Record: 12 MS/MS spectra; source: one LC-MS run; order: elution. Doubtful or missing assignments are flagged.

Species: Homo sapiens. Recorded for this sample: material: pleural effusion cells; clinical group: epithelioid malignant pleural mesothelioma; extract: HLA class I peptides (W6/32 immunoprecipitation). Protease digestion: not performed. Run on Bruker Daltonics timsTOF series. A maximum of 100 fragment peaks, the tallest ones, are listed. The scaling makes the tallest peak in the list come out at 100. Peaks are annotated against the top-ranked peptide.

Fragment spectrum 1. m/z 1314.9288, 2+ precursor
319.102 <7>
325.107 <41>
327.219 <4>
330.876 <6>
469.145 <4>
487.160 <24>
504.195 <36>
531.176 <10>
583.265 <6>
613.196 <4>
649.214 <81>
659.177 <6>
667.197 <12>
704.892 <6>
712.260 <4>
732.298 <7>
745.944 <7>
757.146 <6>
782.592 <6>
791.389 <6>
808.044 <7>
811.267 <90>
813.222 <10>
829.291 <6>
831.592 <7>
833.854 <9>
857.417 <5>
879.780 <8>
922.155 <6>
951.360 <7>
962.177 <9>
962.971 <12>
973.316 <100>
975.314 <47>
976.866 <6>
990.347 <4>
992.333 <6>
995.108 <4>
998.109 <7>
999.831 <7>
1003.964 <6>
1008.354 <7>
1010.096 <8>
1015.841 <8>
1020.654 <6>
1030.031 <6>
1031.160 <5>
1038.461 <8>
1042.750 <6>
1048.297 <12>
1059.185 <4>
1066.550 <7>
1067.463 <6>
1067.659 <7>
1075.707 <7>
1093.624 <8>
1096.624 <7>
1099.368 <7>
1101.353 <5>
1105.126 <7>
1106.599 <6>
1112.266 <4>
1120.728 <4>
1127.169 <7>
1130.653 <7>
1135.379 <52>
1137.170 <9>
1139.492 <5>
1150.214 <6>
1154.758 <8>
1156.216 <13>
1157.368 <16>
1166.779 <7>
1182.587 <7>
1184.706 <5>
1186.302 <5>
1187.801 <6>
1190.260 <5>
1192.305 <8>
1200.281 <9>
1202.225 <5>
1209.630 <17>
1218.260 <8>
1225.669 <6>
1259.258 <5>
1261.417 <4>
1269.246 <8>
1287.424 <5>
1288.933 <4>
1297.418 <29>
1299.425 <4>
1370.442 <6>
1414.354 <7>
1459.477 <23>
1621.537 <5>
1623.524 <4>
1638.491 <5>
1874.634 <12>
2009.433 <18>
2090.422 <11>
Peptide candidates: no reliable match

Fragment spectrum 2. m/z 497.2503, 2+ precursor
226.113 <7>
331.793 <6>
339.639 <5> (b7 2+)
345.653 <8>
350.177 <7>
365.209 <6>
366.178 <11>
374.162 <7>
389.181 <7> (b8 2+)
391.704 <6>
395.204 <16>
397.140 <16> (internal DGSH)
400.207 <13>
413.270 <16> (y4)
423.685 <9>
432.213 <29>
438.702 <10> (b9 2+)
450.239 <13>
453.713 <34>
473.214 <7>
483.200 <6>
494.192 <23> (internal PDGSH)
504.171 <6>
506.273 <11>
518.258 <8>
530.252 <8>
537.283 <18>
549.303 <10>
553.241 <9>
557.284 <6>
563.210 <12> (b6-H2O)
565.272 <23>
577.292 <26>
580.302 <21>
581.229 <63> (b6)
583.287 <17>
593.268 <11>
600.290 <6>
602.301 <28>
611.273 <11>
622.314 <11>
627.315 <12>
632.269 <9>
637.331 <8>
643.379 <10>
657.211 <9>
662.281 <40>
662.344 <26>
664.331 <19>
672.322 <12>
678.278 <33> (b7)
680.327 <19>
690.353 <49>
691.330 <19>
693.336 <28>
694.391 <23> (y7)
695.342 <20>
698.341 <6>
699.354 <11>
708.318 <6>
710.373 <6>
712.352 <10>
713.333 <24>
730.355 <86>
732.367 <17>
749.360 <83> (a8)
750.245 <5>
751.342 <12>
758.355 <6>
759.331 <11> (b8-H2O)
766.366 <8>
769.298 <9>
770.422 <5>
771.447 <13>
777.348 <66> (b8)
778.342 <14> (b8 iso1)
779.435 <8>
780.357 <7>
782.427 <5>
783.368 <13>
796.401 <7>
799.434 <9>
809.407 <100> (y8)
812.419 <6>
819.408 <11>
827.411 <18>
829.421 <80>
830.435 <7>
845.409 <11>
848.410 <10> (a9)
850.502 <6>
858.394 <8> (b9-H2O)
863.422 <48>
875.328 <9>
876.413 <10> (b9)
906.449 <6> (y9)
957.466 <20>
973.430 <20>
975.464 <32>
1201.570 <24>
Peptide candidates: {"SPDGSHPVVV": "good, 95%"}
Modified residues: none
Precursor mass error: -6.7 ppm
Matched intensity: 29%
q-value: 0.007
Source protein: Krueppel-like factor 4 (KLF4, O43474)
Residues the ladder does not order: G4-H6
Apparently also in the isolation window: YVSRPSHF/2 at m/z 496.75, with b4 506.273, b6 690.353, y6 730.355, b7 827.411, y7 829.421

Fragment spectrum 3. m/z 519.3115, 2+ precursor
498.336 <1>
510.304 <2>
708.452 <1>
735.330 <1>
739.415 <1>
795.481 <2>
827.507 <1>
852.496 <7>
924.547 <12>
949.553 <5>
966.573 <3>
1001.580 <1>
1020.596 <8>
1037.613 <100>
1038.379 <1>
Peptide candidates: unidentified

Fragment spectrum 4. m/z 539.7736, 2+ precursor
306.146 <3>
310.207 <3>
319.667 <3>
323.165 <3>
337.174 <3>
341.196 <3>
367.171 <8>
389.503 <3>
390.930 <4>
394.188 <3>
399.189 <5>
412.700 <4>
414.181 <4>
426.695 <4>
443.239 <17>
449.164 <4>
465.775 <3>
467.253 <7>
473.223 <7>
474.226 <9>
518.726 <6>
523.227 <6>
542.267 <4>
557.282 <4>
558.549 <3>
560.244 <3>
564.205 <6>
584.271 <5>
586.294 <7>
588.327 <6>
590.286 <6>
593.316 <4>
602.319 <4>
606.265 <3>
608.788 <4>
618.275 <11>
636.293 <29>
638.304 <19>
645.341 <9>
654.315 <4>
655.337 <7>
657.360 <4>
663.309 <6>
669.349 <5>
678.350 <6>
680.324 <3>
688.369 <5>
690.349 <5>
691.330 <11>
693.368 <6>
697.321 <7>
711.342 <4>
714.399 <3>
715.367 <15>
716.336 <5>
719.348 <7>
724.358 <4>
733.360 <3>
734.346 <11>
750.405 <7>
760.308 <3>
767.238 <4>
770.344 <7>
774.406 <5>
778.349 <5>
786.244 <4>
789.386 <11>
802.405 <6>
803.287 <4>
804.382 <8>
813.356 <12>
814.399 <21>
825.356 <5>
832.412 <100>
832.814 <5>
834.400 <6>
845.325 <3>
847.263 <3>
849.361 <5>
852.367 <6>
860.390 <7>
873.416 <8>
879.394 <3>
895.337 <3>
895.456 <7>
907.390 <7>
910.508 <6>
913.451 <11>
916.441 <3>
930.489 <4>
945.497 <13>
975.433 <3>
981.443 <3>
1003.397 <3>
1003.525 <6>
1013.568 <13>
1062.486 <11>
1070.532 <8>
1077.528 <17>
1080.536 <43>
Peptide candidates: unassigned

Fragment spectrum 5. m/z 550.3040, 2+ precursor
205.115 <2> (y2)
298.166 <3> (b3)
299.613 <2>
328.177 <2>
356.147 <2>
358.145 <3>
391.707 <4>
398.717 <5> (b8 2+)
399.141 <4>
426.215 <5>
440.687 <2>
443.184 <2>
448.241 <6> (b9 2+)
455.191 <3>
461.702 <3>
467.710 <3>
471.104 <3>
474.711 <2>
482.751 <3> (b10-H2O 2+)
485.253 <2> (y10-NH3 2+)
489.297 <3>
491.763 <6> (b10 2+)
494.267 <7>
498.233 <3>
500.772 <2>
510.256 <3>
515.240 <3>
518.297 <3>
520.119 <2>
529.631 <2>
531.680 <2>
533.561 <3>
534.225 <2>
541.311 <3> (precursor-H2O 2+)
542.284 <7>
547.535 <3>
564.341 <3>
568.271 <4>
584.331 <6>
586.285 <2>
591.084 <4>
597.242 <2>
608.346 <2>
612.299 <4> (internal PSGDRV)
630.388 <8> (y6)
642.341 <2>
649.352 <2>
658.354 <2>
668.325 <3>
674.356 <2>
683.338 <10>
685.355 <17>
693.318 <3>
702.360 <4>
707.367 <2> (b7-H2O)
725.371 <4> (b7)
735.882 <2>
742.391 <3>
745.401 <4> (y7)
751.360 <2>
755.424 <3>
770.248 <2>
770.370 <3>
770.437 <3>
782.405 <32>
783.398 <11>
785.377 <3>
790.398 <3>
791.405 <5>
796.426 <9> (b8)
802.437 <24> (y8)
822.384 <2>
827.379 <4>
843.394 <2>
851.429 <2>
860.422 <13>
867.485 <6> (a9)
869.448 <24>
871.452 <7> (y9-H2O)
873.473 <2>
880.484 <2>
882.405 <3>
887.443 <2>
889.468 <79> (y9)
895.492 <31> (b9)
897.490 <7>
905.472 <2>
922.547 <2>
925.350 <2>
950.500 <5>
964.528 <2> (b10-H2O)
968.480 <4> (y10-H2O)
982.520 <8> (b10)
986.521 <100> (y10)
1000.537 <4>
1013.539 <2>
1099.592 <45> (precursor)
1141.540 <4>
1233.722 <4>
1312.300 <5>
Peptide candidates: {"LPSGDRVAVSV": "firm, 99%"}
Modified residues: none
Precursor mass error: -9.0 ppm
Matched intensity: 54%
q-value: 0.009
Source protein: E3 ubiquitin-protein ligase TRIM56 (TRIM56, Q9BRZ2)
Residues the ladder does not order: R6-V7

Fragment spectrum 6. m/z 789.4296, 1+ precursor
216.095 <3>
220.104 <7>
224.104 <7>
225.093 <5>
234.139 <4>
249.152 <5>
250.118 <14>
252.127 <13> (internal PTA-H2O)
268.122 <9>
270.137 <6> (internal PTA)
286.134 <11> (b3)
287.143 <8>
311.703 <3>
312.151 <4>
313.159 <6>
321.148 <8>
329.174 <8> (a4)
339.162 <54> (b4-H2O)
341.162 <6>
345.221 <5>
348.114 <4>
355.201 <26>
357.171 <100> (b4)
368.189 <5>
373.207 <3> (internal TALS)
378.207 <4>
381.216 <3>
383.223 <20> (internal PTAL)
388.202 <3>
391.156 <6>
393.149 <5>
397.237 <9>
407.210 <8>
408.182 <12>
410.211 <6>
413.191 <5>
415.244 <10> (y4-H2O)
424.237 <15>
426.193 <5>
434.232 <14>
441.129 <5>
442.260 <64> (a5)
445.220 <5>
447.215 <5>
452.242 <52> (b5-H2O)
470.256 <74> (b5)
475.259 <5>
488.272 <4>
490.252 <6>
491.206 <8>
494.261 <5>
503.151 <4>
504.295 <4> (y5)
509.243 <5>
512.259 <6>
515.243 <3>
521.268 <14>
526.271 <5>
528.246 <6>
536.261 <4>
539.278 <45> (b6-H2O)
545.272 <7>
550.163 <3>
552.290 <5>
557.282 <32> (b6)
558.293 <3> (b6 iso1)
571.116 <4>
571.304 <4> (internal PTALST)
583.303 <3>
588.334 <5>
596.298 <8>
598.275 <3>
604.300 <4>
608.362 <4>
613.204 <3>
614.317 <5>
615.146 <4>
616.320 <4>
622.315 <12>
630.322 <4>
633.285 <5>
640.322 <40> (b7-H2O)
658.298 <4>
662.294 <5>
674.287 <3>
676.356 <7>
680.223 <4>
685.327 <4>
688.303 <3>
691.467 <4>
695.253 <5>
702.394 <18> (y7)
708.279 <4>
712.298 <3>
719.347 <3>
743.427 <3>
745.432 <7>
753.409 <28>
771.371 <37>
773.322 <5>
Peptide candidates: {"SPTALSTL": "fair, 80%", "PSTALSTI": "speculative, 10%"}
More than one sequence is compatible with the scan.

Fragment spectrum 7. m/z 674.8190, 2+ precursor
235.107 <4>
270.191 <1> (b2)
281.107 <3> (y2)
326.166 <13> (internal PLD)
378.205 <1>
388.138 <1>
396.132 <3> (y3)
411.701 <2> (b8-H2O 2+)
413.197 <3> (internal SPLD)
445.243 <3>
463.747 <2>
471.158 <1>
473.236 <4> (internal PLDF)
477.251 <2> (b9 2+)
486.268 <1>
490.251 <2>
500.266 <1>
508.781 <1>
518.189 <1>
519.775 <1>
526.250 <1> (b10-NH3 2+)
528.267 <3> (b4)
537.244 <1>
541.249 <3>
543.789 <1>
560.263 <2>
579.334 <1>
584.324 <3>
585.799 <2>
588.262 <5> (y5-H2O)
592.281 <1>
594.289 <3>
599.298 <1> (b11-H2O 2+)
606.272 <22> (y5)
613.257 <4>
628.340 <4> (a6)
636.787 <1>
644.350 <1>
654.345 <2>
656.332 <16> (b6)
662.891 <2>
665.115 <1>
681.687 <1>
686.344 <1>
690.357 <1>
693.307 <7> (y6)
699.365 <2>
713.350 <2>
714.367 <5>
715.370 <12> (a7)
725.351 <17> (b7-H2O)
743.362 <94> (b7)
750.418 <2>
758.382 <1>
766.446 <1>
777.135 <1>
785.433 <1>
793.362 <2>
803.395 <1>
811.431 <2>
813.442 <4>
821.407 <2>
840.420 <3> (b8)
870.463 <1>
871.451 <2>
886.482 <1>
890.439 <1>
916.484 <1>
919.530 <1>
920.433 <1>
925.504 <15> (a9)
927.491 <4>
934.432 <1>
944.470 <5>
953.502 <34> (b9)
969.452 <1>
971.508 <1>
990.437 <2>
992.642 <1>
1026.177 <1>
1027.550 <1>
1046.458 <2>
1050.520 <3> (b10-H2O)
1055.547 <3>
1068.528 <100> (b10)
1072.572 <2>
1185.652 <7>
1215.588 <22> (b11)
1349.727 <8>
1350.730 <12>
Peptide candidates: {"LREEGASPLDFD": "firm, 98%"}
Modified residues: none
Precursor mass error: -5.3 ppm
Matched intensity: 74%
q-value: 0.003
Source protein: Vesicle-fusing ATPase (NSF, P46459)
Residues the ladder does not order: L1-R2, G5-A6

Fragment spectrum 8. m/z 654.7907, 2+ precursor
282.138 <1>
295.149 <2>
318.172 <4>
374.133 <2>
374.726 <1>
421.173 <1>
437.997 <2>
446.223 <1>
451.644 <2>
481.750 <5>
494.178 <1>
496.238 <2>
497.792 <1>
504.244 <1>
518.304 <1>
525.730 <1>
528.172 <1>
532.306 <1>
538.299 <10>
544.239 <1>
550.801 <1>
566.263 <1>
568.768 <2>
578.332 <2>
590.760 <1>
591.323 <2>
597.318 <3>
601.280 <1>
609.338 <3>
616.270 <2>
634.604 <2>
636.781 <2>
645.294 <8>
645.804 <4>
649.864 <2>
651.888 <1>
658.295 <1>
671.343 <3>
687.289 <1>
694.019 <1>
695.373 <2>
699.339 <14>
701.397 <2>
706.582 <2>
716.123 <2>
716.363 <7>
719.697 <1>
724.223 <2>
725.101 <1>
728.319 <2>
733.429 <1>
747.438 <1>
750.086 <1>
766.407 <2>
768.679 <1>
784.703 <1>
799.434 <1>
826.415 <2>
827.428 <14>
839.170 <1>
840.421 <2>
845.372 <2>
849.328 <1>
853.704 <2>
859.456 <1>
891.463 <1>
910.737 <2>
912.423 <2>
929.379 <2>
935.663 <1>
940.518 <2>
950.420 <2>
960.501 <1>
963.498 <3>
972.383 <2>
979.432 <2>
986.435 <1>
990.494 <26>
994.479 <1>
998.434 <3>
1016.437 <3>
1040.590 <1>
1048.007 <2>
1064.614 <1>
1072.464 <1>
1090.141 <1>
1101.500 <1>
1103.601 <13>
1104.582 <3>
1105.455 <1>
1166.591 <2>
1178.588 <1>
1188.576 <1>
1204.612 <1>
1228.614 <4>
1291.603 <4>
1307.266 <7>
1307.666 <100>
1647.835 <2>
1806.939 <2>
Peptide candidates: no reliable match

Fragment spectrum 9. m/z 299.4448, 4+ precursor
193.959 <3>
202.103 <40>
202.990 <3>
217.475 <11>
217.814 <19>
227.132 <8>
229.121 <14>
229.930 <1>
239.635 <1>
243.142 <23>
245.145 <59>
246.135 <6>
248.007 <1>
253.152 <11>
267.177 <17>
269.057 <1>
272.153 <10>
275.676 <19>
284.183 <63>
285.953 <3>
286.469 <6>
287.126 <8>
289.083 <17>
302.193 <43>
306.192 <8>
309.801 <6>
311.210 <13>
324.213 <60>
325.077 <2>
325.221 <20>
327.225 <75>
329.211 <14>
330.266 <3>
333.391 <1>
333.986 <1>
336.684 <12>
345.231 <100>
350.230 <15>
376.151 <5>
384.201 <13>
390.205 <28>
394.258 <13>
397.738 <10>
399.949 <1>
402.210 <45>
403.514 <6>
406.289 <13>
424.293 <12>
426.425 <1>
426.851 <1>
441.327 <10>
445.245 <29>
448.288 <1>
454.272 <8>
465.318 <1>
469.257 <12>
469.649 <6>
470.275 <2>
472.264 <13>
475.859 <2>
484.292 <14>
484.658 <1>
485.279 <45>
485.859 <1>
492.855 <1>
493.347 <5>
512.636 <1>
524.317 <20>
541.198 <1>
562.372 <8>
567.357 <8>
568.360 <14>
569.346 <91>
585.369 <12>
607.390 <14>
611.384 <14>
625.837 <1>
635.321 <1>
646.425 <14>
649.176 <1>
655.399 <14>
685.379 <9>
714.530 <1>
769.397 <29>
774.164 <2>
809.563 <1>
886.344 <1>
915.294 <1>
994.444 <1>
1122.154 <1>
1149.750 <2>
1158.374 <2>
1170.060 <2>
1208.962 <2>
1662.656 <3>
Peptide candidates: not identified

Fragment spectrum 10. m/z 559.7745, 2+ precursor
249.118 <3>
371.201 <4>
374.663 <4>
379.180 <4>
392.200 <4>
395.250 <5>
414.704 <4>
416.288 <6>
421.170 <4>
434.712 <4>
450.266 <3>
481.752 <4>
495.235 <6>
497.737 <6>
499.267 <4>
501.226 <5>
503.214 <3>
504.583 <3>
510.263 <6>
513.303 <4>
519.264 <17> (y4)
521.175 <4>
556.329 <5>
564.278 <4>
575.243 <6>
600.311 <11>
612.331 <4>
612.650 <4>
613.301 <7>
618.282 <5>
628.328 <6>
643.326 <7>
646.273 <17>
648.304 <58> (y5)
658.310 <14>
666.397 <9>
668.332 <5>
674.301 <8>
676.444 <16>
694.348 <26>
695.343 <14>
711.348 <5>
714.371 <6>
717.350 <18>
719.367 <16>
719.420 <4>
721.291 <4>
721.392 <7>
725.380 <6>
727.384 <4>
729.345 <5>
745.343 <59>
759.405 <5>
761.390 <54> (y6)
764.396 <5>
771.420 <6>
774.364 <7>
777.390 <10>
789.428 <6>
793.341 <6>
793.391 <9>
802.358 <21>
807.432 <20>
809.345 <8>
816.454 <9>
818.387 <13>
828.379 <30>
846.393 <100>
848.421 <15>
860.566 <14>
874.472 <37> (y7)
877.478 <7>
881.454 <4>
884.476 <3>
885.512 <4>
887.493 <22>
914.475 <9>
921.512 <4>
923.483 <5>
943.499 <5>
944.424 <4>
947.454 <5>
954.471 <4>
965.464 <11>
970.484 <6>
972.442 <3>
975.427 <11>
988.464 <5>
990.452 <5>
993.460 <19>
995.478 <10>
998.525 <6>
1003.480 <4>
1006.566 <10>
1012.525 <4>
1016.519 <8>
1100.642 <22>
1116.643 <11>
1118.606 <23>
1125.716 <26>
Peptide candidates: {"DELLEARSW": "good, 90%"}
Modified residues: none
Precursor mass error: -5.3 ppm
Matched intensity: 15%
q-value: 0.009
Source protein: Telomere length regulation protein TEL2 homolog (TELO2, Q9Y4R8)
Residues the ladder does not order: D1-E2, A6-W9

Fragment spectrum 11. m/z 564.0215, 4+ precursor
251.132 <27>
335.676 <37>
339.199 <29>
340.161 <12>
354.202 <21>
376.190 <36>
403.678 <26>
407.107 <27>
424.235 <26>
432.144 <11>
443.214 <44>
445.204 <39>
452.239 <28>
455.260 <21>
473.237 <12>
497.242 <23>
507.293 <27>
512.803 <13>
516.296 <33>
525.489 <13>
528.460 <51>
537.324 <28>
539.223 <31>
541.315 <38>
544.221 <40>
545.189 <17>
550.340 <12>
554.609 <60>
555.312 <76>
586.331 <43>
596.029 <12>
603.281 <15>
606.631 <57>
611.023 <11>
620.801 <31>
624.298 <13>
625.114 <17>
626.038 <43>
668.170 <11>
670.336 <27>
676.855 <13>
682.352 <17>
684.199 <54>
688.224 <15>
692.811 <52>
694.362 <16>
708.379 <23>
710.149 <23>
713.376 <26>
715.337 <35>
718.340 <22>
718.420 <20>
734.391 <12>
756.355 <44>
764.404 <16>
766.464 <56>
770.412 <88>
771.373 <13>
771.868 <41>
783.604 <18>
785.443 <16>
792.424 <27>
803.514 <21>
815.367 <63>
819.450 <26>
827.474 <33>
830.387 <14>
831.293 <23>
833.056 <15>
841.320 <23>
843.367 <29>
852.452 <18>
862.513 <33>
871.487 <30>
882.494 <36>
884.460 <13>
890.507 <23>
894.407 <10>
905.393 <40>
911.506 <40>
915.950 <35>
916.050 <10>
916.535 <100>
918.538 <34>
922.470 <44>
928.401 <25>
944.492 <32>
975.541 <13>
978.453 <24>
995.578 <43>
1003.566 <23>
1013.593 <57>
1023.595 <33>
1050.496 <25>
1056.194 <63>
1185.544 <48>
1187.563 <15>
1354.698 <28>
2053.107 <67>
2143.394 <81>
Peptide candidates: no reliable match

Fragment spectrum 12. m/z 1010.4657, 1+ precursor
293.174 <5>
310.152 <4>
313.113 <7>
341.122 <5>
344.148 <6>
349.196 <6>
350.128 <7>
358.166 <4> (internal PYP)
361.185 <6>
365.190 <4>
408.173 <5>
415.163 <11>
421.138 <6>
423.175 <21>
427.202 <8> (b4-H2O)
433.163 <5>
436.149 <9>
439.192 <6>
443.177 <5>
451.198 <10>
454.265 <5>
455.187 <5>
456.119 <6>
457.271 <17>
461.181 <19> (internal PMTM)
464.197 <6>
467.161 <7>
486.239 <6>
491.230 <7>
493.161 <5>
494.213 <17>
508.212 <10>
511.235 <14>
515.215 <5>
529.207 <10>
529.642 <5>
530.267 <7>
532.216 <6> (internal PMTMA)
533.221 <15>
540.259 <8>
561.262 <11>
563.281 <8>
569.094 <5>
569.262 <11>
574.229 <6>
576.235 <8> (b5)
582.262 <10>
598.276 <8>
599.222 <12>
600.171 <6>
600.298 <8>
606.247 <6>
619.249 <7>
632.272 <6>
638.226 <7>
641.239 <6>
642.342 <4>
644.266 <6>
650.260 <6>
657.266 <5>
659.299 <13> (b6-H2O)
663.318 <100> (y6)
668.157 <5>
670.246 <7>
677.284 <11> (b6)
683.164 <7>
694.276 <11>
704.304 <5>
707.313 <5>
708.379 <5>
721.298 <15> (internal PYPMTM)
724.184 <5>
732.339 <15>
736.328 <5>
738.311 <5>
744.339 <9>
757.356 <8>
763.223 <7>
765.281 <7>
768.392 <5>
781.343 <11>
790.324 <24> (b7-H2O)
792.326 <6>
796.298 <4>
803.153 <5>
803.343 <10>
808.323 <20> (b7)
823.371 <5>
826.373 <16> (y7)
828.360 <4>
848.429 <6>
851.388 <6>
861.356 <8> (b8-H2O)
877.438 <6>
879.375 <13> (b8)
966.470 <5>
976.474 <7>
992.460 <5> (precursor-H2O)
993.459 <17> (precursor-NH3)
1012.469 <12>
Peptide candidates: {"SPYPMTMAL": "good, 95%"}
Modified residues: none
Precursor mass error: -2.8 ppm
Matched intensity: 32%
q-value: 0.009
Source protein: Sarcoplasmic/endoplasmic reticulum calcium ATPase 2 (ATP2A2, P16615)
Residues the ladder does not order: S1-P2, P4-M5